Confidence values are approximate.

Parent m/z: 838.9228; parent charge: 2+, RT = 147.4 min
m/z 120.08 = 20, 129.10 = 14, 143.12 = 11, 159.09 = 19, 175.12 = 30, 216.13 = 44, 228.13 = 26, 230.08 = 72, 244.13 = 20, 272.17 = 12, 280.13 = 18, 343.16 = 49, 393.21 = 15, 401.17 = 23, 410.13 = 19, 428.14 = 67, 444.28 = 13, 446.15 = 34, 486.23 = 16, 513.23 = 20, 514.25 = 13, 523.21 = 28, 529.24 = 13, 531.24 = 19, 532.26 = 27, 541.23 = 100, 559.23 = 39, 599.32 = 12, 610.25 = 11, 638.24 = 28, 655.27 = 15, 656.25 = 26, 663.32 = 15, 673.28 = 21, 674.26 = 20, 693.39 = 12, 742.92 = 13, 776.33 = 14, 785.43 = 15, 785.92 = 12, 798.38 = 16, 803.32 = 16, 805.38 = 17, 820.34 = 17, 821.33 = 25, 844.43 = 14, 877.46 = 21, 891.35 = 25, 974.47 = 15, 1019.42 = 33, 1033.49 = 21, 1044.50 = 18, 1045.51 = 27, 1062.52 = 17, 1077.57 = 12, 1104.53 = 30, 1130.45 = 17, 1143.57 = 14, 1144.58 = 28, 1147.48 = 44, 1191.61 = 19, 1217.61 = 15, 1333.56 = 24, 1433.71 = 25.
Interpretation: (cam)-SVGNANSLTINWTSR
Estimated probability: 35%
Other candidates: n/a
Explained peaks:
m/z 120.08 = 20 ?, 129.10 = 14 ?, 143.12 = 11 ?, 159.09 = 19 imm. W, 175.12 = 30 y1+, 216.13 = 44 a2+, 228.13 = 26 ?, 230.08 = 72 ?, 244.13 = 20 b2+, 272.17 = 12 ?, 280.13 = 18 ?, 343.16 = 49 ?, 393.21 = 15 ?, 401.17 = 23 ?, 410.13 = 19 ?, 428.14 = 67 ?, 444.28 = 13 ?, 446.15 = 34 ?, 486.23 = 16 b5+, 513.23 = 20 ?, 514.25 = 13 ?, 523.21 = 28 ?, 529.24 = 13 ?, 531.24 = 19 ?, 532.26 = 27 ?, 541.23 = 100 ?, 559.23 = 39 ?, 599.32 = 12 ?, 610.25 = 11 ?, 638.24 = 28 ?, 655.27 = 15 ?, 656.25 = 26 ?, 663.32 = 15 y5+, 673.28 = 21 ?, 674.26 = 20 ?, 693.39 = 12 ?, 742.92 = 13 ?, 776.33 = 14 ?, 785.43 = 15 ?, 785.92 = 12 ?, 798.38 = 16 ?, 803.32 = 16 ?, 805.38 = 17 ?, 820.34 = 17 ?, 821.33 = 25 ?, 844.43 = 14 ?, 877.46 = 21 y7+, 891.35 = 25 ?, 974.47 = 15 ?, 1019.42 = 33 ?, 1033.49 = 21 ?, 1044.50 = 18 ?, 1045.51 = 27 ?, 1062.52 = 17 ?, 1077.57 = 12 y9+, 1104.53 = 30 ?, 1130.45 = 17 ?, 1143.57 = 14 ?, 1144.58 = 28 ?, 1147.48 = 44 ?, 1191.61 = 19 y10+, 1217.61 = 15 ?, 1333.56 = 24 ?, 1433.71 = 25 y13+.

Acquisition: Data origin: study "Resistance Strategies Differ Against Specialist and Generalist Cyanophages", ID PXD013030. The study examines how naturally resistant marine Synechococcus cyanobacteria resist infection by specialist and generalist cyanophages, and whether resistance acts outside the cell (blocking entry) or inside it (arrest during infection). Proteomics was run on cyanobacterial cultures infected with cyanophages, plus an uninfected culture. The protease here was trypsin. Setup: Q Exactive, HCD.